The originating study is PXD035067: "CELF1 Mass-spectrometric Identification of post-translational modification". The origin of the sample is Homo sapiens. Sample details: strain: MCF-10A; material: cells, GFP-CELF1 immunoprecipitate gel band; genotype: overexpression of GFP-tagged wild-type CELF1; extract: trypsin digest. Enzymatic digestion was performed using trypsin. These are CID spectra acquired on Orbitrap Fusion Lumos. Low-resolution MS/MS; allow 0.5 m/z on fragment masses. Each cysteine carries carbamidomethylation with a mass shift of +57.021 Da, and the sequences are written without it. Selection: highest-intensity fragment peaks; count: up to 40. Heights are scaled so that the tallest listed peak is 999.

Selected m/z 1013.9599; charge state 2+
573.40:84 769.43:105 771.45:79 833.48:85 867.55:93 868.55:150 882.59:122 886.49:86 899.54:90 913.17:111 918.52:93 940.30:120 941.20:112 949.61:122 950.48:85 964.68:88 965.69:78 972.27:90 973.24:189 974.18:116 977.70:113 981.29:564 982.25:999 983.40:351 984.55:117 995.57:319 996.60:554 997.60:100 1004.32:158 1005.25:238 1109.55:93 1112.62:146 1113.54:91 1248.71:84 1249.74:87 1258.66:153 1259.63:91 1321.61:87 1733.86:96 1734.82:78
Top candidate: MNGTLDHPDQPDLDAIKM[+15.9949]
Assignment confidence: doubtful
Identified fragments: b_9 (981.29), precursor-H2O²⁺ (1005.25), y_11 (1258.66), y_16-H2O²⁺ (882.59), b_7 (769.43), b_16 (1733.86), b_16²⁺ (867.55), y_8 (918.52), b_10 (1109.55), y_11 isotope (1259.63), b_12 (1321.61), b_16 isotope (1734.82)